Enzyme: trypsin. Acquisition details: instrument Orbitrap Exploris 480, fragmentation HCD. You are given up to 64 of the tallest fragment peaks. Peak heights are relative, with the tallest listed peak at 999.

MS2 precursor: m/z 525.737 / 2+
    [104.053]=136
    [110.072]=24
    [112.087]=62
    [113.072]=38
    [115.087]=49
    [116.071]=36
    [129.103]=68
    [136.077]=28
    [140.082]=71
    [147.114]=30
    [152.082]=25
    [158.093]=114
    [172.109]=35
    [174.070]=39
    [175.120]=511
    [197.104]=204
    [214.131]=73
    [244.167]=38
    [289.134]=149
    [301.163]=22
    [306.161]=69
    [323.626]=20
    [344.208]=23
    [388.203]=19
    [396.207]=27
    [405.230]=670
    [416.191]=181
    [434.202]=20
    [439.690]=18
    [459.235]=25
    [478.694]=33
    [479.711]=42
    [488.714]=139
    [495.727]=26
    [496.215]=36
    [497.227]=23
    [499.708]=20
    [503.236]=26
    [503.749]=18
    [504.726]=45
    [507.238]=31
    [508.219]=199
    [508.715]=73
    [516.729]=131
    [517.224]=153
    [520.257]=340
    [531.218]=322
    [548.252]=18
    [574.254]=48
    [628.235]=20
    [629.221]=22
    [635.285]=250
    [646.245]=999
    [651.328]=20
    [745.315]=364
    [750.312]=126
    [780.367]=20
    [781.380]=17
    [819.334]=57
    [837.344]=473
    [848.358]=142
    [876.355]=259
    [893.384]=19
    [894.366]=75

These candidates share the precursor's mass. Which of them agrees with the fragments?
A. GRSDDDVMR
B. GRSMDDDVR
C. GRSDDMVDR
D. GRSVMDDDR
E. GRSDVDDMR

Pick A, GRSDDDVMR.

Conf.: confident
Fragment assignments:
m/z 646.245: b6
m/z 405.230: y3
m/z 175.120: y1
m/z 837.344: y7
m/z 745.315: b7
m/z 520.257: y4
m/z 531.218: b5
m/z 876.355: b8
m/z 635.285: y5
m/z 197.104: b2-17
m/z 416.191: b4
m/z 517.224: precursor-17(2+)
m/z 289.134: y2-17
m/z 848.358: a8
m/z 488.714: y8-17(2+)
m/z 104.053: imm. M
m/z 516.729: precursor-18(2+)
m/z 750.312: y6
m/z 158.093: y1-17
m/z 214.131: b2
m/z 306.161: y2
m/z 112.087: imm. R-17
m/z 819.334: y7-18
m/z 497.227: y8(2+)
m/z 629.221: b6-17
m/z 301.163: b3
m/z 323.626: b6(2+)
m/z 628.235: b6-18
m/z 388.203: y3-17